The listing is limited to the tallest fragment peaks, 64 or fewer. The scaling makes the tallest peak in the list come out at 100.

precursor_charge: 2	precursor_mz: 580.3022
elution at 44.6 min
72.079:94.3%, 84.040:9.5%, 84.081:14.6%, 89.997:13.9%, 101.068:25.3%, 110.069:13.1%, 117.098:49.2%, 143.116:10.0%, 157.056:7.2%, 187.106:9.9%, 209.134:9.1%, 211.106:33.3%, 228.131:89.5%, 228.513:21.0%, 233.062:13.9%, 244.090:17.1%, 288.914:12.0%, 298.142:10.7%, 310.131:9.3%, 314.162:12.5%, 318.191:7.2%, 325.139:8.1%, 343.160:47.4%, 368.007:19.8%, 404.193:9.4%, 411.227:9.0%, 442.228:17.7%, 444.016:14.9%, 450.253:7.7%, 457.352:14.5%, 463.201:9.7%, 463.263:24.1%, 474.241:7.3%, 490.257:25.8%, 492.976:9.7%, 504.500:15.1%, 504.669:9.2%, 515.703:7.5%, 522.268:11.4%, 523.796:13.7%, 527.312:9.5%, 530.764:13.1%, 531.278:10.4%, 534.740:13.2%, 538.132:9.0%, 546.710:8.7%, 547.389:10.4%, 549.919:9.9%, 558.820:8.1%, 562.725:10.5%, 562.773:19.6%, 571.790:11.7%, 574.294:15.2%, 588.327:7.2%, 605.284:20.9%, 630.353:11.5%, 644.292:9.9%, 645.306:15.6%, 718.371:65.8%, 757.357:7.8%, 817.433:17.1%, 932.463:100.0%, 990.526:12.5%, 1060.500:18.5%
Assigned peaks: 490.257 y4, 605.284 y5 +D, 718.371 y6 +L, 817.433 y7 +V, 932.463 y8 +D, 530.764 y9++ +Q, 228.131 b2 +VQ, 343.160 b3 +D, 442.228 b4 +V, 211.106 b2-NH3, 571.790 precursor-NH3++, 187.106 int(SV), 244.090 int(QD), 72.079 immonium V
Peptide: VQDVLDSVER
Conf.: very high
Next best: n/a
PTMs: none | Calculated mass: 1158.5881 Da | Precursor mass error: +1.5 ppm | Matched intensity: 47% | Bonds covered: 6 of 9 | From protein: diaminopimelate decarboxylase (L484_008751, W9RRC0) | Protein positions: 81-90 | Neutral mass: 1158.590 Da

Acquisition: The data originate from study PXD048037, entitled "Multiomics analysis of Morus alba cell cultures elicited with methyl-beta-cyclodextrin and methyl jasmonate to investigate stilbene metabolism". Sample organism: Morus alba. Conditions of this sample: material: suspension culture cells; extract: total protein, phenol extraction, tryptic digest. The protease used was trypsin. MS instrument: 6550 iFunnel Q-TOF LC/MS | fragmentation: CID.